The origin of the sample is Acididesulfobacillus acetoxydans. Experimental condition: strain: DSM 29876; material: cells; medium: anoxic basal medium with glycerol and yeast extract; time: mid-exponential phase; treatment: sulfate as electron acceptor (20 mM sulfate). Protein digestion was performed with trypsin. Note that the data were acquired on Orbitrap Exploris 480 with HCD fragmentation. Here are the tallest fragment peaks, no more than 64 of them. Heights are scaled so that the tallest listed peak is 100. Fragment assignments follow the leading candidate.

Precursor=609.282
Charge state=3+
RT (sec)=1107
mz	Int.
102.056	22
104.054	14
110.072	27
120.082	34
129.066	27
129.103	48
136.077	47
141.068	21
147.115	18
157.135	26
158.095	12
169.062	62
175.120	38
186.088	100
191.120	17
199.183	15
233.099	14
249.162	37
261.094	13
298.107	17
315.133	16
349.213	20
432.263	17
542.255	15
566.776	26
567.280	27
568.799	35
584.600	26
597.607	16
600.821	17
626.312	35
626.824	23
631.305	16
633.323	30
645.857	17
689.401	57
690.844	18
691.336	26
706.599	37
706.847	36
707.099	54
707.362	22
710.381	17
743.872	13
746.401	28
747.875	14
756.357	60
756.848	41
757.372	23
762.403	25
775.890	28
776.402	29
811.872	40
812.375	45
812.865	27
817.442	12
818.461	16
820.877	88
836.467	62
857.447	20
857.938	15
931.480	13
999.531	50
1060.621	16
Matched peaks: {"175.120": "y1+ +R", "432.263": "y3+ +KE", "689.401": "y6+ +GSL", "836.467": "y7+ +F", "999.531": "y8+ +Y", "568.799": "y9++ +H", "626.312": "y10++ +D", "756.357": "y12++ +ME", "820.877": "y13++ +E", "186.088": "b2+ +GQ", "315.133": "b3+ +E", "818.461": "y7-H2O+", "811.872": "y13-H2O++", "169.062": "b2-NH3+", "298.107": "b3-NH3+", "158.095": "a2+", "233.099": "internal EM-CO", "261.094": "internal EM", "102.056": "Imm-E", "104.054": "Imm-M", "110.072": "Imm-H", "120.082": "Imm-F", "136.077": "Imm-Y", "812.375": "y13-H2O++ 13C"}
Candidates: {"GQEMEDHYFGSLKER": 0.99}
Mods: none; Molecular formula: C78H116N22O27S; Explained intensity: 49%; Bond coverage: 9 of 14; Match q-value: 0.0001; From protein: Glutamate-ammonia ligase (DEACI_1898, A0A8S0WND1); Location: 227-241; Measured neutral mass: 1824.824 Da